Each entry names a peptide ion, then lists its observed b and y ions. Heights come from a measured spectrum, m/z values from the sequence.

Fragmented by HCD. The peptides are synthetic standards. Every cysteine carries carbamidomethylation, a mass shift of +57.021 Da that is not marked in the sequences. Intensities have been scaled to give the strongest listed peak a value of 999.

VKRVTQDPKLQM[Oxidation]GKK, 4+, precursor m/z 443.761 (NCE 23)
#1 add_peak(414.240, 999) [b7^2]
#2 add_peak(473.281, 916) [y8^2]
#3 add_peak(315.857, 83) [y8^3]
#4 add_peak(542.643, 83) [b14^3]
#5 add_peak(558.322, 83) [y14^3]

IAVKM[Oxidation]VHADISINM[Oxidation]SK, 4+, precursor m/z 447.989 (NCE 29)
#1 add_peak(491.263, 999) [b9^2]
#2 add_peak(495.223, 859) [y4]
#3 add_peak(591.321, 410) [b11^2]
#4 add_peak(547.805, 290) [b10^2]
#5 add_peak(185.128, 180) [b2]
#6 add_peak(608.307, 180) [y5]
#7 add_peak(381.180, 130) [y3]
#8 add_peak(234.145, 100) [y2]
#9 add_peak(398.231, 90) [b7^2]
#10 add_peak(147.113, 80) [y1]
#11 add_peak(433.749, 80) [b8^2]
#12 add_peak(559.327, 80) [b5]
#13 add_peak(304.657, 40) [y5^2]
#14 add_peak(695.339, 40) [y6]
#15 add_peak(981.519, 40) [b9]
#16 add_peak(248.115, 30) [y4^2]
#17 add_peak(284.197, 30) [b3]
#18 add_peak(394.550, 30) [b11^3]
#19 add_peak(658.396, 30) [b6]
#20 add_peak(795.455, 30) [b7]
#21 add_peak(327.844, 20) [b9^3]
#22 add_peak(704.884, 10) [b13^2]

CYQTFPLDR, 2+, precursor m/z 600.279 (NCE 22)
#1 add_peak(500.283, 999) [y4]
#2 add_peak(876.457, 839) [y7]
#3 add_peak(748.399, 759) [y6]
#4 add_peak(647.351, 480) [y5]
#5 add_peak(324.101, 440) [b2]
#6 add_peak(452.160, 390) [b3]
#7 add_peak(553.208, 210) [b4]
#8 add_peak(700.276, 160) [b5]
#9 add_peak(175.119, 90) [y1]
#10 add_peak(438.732, 90) [y7^2]
#11 add_peak(290.146, 50) [y2]
#12 add_peak(1039.521, 50) [y8]

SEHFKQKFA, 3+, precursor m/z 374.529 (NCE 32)
#1 add_peak(354.141, 999) [b3]
#2 add_peak(237.123, 749) [y2]
#3 add_peak(453.253, 729) [y7^2]
#4 add_peak(365.218, 430) [y3]
#5 add_peak(217.082, 310) [b2]
#6 add_peak(621.372, 260) [y5]
#7 add_peak(501.209, 230) [b4]
#8 add_peak(443.233, 210) [b7^2]
#9 add_peak(768.440, 210) [y6]
#10 add_peak(493.277, 190) [y4]
#11 add_peak(384.724, 150) [y6^2]
#12 add_peak(517.775, 150) [y8^2]
#13 add_peak(516.767, 100) [b8^2]
#14 add_peak(629.304, 100) [b5]
#15 add_peak(757.363, 80) [b6]
#16 add_peak(311.190, 70) [y5^2]
#17 add_peak(315.156, 40) [b5^2]
#18 add_peak(379.185, 40) [b6^2]
#19 add_peak(177.574, 20) [b3^2]
#20 add_peak(247.142, 10) [y4^2]
#21 add_peak(251.108, 10) [b4^2]

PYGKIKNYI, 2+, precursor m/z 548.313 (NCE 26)
#1 add_peak(482.766, 999) [b8^2]
#2 add_peak(835.504, 999) [y7]
#3 add_peak(998.567, 454) [y8]
#4 add_peak(261.123, 363) [b2]
#5 add_peak(499.787, 272) [y8^2]
#6 add_peak(295.165, 182) [y2]
#7 add_peak(537.303, 182) [y4]
#8 add_peak(559.324, 182) [b5]
#9 add_peak(446.240, 91) [b4]
#10 add_peak(650.387, 91) [y5]
#11 add_peak(687.419, 91) [b6]
#12 add_peak(801.462, 91) [b7]

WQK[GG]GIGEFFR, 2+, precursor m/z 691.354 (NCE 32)
#1 add_peak(825.425, 999) [y7]
#2 add_peak(1067.563, 919) [y8]
#3 add_peak(655.320, 569) [y5]
#4 add_peak(557.283, 200) [b3]
#5 add_peak(315.145, 180) [b2]
#6 add_peak(175.119, 160) [y1]
#7 add_peak(768.404, 150) [y6]
#8 add_peak(1195.622, 140) [y9]
#9 add_peak(469.256, 120) [y3]
#10 add_peak(534.285, 60) [y8^2]
#11 add_peak(322.187, 50) [y2]

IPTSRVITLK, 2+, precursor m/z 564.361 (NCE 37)
#1 add_peak(507.819, 999) [y9^2]
#2 add_peak(147.113, 370) [y1]
#3 add_peak(1014.631, 300) [y9]
#4 add_peak(868.525, 250) [b8]
#5 add_peak(917.578, 210) [y8]
#6 add_peak(260.197, 130) [y2]
#7 add_peak(654.393, 100) [b6]
#8 add_peak(361.245, 90) [y3]
#9 add_peak(816.530, 60) [y7]
#10 add_peak(211.144, 50) [b2]
#11 add_peak(327.700, 50) [b6^2]
#12 add_peak(555.325, 50) [b5]
#13 add_peak(767.477, 50) [b7]
#14 add_peak(981.609, 50) [b9]
#15 add_peak(434.766, 40) [b8^2]
#16 add_peak(459.293, 20) [y8^2]
#17 add_peak(474.329, 20) [y4]
#18 add_peak(384.242, 10) [b7^2]

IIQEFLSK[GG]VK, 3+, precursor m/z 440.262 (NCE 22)
#1 add_peak(575.351, 999) [y4]
#2 add_peak(631.345, 410) [b5]
#3 add_peak(484.277, 270) [b4]
#4 add_peak(603.348, 260) [y9^2]
#5 add_peak(546.806, 220) [y8^2]
#6 add_peak(688.435, 220) [y5]
#7 add_peak(227.175, 170) [b2]
#8 add_peak(488.319, 170) [y3]
#9 add_peak(288.179, 140) [y4^2]
#10 add_peak(246.181, 80) [y2]
#11 add_peak(344.721, 80) [y5^2]
#12 add_peak(744.429, 70) [b6]
#13 add_peak(147.113, 60) [y1]
#14 add_peak(355.234, 50) [b3]
#15 add_peak(835.504, 50) [y6]
#16 add_peak(964.546, 40) [y7]
#17 add_peak(418.255, 30) [y6^2]
#18 add_peak(244.663, 20) [y3^2]

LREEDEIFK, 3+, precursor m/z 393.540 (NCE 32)
#1 add_peak(294.181, 999) [y2]
#2 add_peak(147.113, 729) [y1]
#3 add_peak(643.305, 609) [b5]
#4 add_peak(772.347, 270) [b6]
#5 add_peak(270.192, 240) [b2]
#6 add_peak(528.278, 240) [b4]
#7 add_peak(407.265, 210) [y3]
#8 add_peak(399.235, 200) [b3]
#9 add_peak(536.308, 90) [y4]
#10 add_peak(533.264, 60) [y8^2]
#11 add_peak(651.335, 50) [y5]
#12 add_peak(264.642, 40) [b4^2]
#13 add_peak(322.156, 30) [b5^2]
#14 add_peak(200.121, 20) [b3^2]
#15 add_peak(204.136, 20) [y3^2]
#16 add_peak(885.431, 10) [b7]

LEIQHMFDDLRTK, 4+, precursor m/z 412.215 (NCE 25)
#1 add_peak(259.176, 999) [y4^2]
#2 add_peak(581.787, 620) [y9^2]
#3 add_peak(468.575, 558) [y11^3]
#4 add_peak(243.134, 294) [b2]
#5 add_peak(316.690, 210) [y5^2]
#6 add_peak(645.817, 210) [y10^2]
#7 add_peak(513.258, 189) [y8^2]
#8 add_peak(511.589, 179) [y12^3]
#9 add_peak(447.738, 126) [y7^2]
#10 add_peak(517.346, 126) [y4]
#11 add_peak(747.400, 126) [y6]
#12 add_peak(894.468, 105) [y7]
#13 add_peak(632.373, 95) [y5]
#14 add_peak(404.262, 74) [y3]
#15 add_peak(147.113, 53) [y1]
#16 add_peak(1025.508, 53) [y8]
#17 add_peak(374.203, 42) [y6^2]
#18 add_peak(388.194, 42) [y9^3]
#19 add_peak(565.253, 42) [b9^2]
#20 add_peak(430.880, 32) [y10^3]
#21 add_peak(248.160, 21) [y2]
#22 add_peak(621.336, 21) [b5]
#23 add_peak(702.359, 21) [y11^2]
#24 add_peak(311.171, 11) [b5^2]
#25 add_peak(484.277, 11) [b4]
#26 add_peak(500.582, 11) [b12^3]

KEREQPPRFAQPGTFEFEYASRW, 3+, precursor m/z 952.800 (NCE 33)
#1 add_peak(682.331, 999) [y5]
#2 add_peak(949.979, 999) [b16^2]
#3 add_peak(684.363, 949) [b11^2]
#4 add_peak(1088.035, 949) [b18^2]
#5 add_peak(671.347, 849) [b5]
#6 add_peak(511.281, 699) [b8^2]
#7 add_peak(1093.526, 699) [y18^2]
#8 add_peak(543.289, 649) [b4]
#9 add_peak(958.442, 649) [y7]
#10 add_peak(414.246, 500) [b3]
#11 add_peak(620.333, 500) [b10^2]
#12 add_peak(745.341, 399) [y12^2]
#13 add_peak(1222.077, 350) [y20^2]
#14 add_peak(1157.556, 300) [y19^2]
#15 add_peak(205.097, 250) [y1]
#16 add_peak(811.373, 250) [y6]
#17 add_peak(1087.484, 250) [y8]
#18 add_peak(519.267, 200) [y4]
#19 add_peak(811.924, 200) [b14^2]
#20 add_peak(1169.566, 200) [b19^2]
#21 add_peak(1234.553, 200) [y9]
#22 add_peak(361.198, 150) [y2]
#23 add_peak(384.704, 150) [b6^2]
#24 add_peak(448.230, 150) [y3]
#25 add_peak(584.815, 150) [b9^2]
#26 add_peak(761.400, 150) [b13^2]
#27 add_peak(1023.513, 150) [b17^2]
#28 add_peak(732.889, 100) [b12^2]
#29 add_peak(768.400, 100) [b6]
#30 add_peak(918.423, 100) [y15^2]
#31 add_peak(1045.000, 100) [y17^2]
#32 add_peak(1205.085, 100) [b20^2]
#33 add_peak(1248.601, 100) [b21^2]
#34 add_peak(258.145, 50) [b2]
#35 add_peak(1335.600, 50) [y10]

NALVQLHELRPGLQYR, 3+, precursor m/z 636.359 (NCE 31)
#1 add_peak(804.952, 999) [y13^2]
#2 add_peak(755.418, 789) [y12^2]
#3 add_peak(861.494, 509) [y14^2]
#4 add_peak(299.171, 320) [b3]
#5 add_peak(634.847, 320) [y10^2]
#6 add_peak(691.389, 290) [y11^2]
#7 add_peak(636.365, 240) [b11^2]
#8 add_peak(186.087, 230) [b2]
#9 add_peak(501.796, 130) [y8^2]
#10 add_peak(566.317, 90) [y9^2]
#11 add_peak(733.399, 70) [y6]
#12 add_peak(175.119, 40) [y1]
#13 add_peak(398.240, 40) [b4]
#14 add_peak(897.013, 40) [y15^2]

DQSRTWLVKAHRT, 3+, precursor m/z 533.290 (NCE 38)
#1 add_peak(484.263, 999) [y4]
#2 add_peak(612.358, 939) [y5]
#3 add_peak(887.437, 470) [b7]
#4 add_peak(774.353, 440) [b6]
#5 add_peak(711.426, 420) [y6]
#6 add_peak(413.226, 290) [y3]
#7 add_peak(306.682, 220) [y5^2]
#8 add_peak(588.274, 150) [b5]
#9 add_peak(677.889, 150) [y11^2]
#10 add_peak(986.505, 150) [b8]
#11 add_peak(244.093, 90) [b2]
#12 add_peak(824.510, 80) [y7]
#13 add_peak(276.167, 70) [y2]
#14 add_peak(356.217, 70) [y6^2]
#15 add_peak(487.226, 60) [b4]
#16 add_peak(242.635, 50) [y4^2]
#17 add_peak(387.680, 50) [b6^2]
#18 add_peak(207.116, 40) [y3^2]
#19 add_peak(444.222, 30) [b7^2]
#20 add_peak(593.322, 30) [b10^2]
#21 add_peak(120.066, 20) [y1]
#22 add_peak(412.759, 20) [y7^2]
#23 add_peak(1114.600, 20) [b9]
#24 add_peak(505.798, 10) [y8^2]
#25 add_peak(741.918, 10) [y12^2]